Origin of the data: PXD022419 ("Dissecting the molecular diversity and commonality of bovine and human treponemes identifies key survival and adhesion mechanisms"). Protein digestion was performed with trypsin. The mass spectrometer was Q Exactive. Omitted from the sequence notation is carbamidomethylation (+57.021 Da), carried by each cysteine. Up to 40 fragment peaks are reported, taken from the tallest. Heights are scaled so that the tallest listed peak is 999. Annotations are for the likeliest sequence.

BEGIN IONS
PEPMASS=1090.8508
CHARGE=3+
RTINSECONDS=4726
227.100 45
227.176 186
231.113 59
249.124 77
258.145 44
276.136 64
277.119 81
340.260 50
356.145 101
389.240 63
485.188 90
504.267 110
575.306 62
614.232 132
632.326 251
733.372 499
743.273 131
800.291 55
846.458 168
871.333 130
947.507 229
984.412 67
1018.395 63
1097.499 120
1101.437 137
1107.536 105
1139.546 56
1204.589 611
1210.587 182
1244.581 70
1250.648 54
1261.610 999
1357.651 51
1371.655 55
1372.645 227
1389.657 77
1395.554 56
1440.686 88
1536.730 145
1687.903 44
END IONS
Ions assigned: 389.240 is y3 +LEK, 504.267 is y4 +D, 575.306 is y5 +A, 632.326 is y6 +G, 733.372 is y7 +T, 846.458 is y8 +I, 947.507 is y9 +T, 1107.536 is y10 +C, 1204.589 is y11 +P, 1261.610 is y12 +G, 1389.657 is y13 +Q, 1536.730 is y14 +F, 227.176 is b2 +LL, 340.260 is b3 +L, 1139.546 is b10, 1210.587 is b11 +A, 1357.651 is b12 +F, 258.145 is y2-18, 1244.581 is y12-17, 1371.655 is y13-18, 1372.645 is y13-17, 1440.686 is b13-18, 231.113 is internal-FT-18, 249.124 is internal-FT, 276.136 is internal-FQ, 277.119 is internal-FE, 356.145 is internal-PEE, 485.188 is internal-PEEE, 614.232 is internal-PEEEE, 743.273 is internal-PEEEEE
Hits: {"LLLPEEEEEGAFTFEFQGPCTITGADLEK": "99%"}
Mods: only the fixed ones
Theoretical neutral mass: 3269.5326 Da
Precursor mass error: -0.6 ppm
Bond coverage: 17 of 28
Order not fixed by the main ion series: P4-G10, T13-E15, L27-K29